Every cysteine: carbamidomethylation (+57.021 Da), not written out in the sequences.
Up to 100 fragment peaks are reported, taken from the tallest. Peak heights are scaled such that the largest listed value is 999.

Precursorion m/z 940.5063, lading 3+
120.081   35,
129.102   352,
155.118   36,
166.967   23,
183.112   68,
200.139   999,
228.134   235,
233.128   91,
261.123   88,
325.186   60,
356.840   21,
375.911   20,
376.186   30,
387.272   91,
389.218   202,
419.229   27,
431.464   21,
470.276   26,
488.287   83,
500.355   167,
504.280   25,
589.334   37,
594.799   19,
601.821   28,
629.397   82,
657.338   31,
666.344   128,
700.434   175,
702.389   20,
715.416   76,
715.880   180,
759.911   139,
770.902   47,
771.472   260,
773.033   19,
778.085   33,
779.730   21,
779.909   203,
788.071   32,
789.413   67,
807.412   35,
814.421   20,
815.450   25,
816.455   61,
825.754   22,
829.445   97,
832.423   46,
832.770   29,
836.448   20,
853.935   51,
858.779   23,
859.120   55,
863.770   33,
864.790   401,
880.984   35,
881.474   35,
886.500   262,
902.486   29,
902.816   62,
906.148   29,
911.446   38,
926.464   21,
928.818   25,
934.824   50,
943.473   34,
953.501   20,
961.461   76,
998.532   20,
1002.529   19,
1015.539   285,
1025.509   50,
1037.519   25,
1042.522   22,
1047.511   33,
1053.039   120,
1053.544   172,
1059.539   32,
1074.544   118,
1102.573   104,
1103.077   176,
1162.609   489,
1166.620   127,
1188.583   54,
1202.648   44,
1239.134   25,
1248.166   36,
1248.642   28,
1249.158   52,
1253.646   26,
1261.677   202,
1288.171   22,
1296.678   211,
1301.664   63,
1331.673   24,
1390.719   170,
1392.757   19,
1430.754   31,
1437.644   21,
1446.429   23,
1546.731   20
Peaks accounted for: 387.272 = y3, 500.355 = y4, 629.397 = y5, 700.434 = y6, 771.472 = y7, 886.500 = y8, 1015.539 = y9, 1162.609 = y10, 1261.677 = y11, 1390.719 = y12, 759.911 = y13^2+, 1053.039 = y18^2+, 1102.573 = y19^2+, 1166.620 = y20^2+, 1248.166 = y21^2+, 1296.678 = y22^2+, 864.790 = y22^3+, 902.486 = y23^3+, 228.134 = b2, 325.186 = b3, 715.416 = b6, 816.455 = b7, 1059.539 = b9, 1188.583 = b10, 594.799 = b10^2+, 1301.664 = b11, 779.909 = b13^2+, 829.445 = b14^2+, 1288.171 = y22-17^2+, 1042.522 = b9-17, 770.902 = b13-18^2+, 200.139 = a2, 934.824 = prec-17^3+, 233.128 = int(PY-28), 261.123 = int(PY), 376.186 = int(EVF), 389.218 = int(PYK), 488.287 = int(PYKV), 504.280 = int(KEVF), 589.334 = int(PYKVT), 120.081 = Imm-F, 902.816 = y23^3+ isotope, 1053.544 = y18^2+ isotope, 1103.077 = y19^2+ isotope
Possible identities:
  NLPYKVTQDELKEVFEDAAEIRLV [confident]
Mods: none; Molecular formula: C127H203N31O41; Monoisotopic mass: 2818.4753 Da; Intensity explained: 73%; Cleavages seen: 20 of 23; Organism: Homo sapiens; Measured neutral mass: 2818.497 Da

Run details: Organism(s): Homo sapiens. Experimental condition: clinical group: histologically normal; time: fetal; material: ovary; extract: basic reversed-phase peptide fractionation; method: basic reversed-phase fractionation, LTQ Orbitrap Velos; fraction: 21. Fragmented using HCD.